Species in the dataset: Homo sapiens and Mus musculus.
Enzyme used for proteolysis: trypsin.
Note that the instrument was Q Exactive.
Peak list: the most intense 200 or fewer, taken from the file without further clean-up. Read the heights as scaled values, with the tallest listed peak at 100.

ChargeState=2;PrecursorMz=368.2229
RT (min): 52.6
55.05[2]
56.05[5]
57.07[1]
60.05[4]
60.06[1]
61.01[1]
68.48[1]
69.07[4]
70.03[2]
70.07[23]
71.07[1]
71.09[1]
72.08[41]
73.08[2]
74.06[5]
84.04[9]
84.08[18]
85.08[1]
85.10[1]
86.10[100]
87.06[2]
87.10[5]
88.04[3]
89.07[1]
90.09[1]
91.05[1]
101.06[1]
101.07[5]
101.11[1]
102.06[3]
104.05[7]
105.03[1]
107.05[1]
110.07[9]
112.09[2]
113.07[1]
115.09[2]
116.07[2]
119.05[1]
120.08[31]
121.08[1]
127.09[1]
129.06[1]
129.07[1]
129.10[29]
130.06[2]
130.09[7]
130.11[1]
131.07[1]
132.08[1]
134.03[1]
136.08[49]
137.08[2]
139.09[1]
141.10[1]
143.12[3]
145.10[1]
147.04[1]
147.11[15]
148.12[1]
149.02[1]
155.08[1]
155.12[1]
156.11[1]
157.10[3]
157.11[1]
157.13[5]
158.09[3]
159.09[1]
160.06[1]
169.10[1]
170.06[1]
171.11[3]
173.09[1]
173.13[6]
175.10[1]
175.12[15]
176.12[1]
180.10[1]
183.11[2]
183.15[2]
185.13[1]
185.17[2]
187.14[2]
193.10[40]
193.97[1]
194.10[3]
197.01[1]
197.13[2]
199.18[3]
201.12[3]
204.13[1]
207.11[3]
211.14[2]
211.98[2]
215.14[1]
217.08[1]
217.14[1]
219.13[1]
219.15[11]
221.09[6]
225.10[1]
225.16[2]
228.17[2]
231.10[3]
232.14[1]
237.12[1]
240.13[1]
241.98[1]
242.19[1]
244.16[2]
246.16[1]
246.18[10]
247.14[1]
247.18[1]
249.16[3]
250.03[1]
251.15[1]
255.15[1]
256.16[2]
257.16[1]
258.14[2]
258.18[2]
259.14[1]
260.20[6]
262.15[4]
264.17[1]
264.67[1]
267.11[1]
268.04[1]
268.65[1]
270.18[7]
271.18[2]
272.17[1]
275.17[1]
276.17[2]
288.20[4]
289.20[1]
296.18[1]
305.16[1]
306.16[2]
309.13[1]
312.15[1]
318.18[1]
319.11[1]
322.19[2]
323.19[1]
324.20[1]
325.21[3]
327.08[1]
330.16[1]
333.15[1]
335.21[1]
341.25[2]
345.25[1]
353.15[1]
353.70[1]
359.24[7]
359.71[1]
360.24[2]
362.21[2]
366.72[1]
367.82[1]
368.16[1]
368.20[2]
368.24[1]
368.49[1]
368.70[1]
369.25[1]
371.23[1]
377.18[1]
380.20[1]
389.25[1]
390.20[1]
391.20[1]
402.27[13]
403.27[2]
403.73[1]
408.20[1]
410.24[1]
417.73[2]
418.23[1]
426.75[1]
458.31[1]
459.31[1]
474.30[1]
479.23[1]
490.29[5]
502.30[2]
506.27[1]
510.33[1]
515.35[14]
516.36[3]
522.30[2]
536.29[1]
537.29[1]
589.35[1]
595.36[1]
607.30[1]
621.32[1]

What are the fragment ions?
86.10 is immonium L/I, 136.08 is immonium Y, 72.08 is immonium V, 193.10 is a2, 129.10 is y1-H2O, 84.08 is immonium K-NH3, 147.11 is y1, 515.35 is y5, 402.27 is y4, 246.18 is y2, 130.09 is y1-NH3, 270.18 is int(IGV), 221.09 is b2, 87.10 is immonium L/I 13C, 143.12 is int(IG-CO), 194.10 is a2 13C, 171.11 is int(IG), 157.10 is int(GV), 516.36 is y5 13C, 228.17 is y2-H2O, 137.08 is immonium Y 13C, 403.27 is y4 13C, 256.16 is int(GVV), 258.18 is y5^2+, 73.08 is immonium V 13C, 85.08 is immonium K-NH3 13C, 101.11 is immonium K, 130.11 is y1-H2O 13C, 345.25 is y3, 369.25 is int(IGVV), 391.20 is b4, 359.71 is prec-NH3^2+, 247.18 is y2 13C, 148.12 is y1 13C

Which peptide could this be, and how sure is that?
  GYIGVVK - 0.98

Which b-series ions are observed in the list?
b2 and b4.

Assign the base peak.
The ion at m/z 86.10 is immonium L/I, corresponding to the immonium ion of leucine or isoleucine.

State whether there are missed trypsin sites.
No, none.

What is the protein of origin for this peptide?
Transcription elongation factor SPT5 (SUPT5H, O00267, Homo sapiens), residues 719 to 725 (shared; other genes: 1).